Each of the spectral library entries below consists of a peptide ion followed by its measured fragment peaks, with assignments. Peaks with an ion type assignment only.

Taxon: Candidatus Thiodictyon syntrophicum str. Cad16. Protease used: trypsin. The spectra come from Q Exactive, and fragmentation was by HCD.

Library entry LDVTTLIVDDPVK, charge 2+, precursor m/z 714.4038
129.102=59 y1-H2O
130.086=76 y1-NH3
197.128=155 internal PV
201.123=407 a2
229.118=574 b2
328.184=177 b3
343.233=714 y3
458.259=176 y4
573.286=240 y5
672.355=563 y6
785.437=999 y7
898.522=680 y8
999.571=676 y9
1100.617=495 y10
1199.679=169 y11
Conf.: near certain

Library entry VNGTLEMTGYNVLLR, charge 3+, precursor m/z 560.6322
136.075=944 immonium Y
175.119=302 y1
214.119=171 b2
401.286=327 y3
500.354=305 y4
614.399=999 y5
834.482=617 y7
935.532=289 y8
Conf.: near certain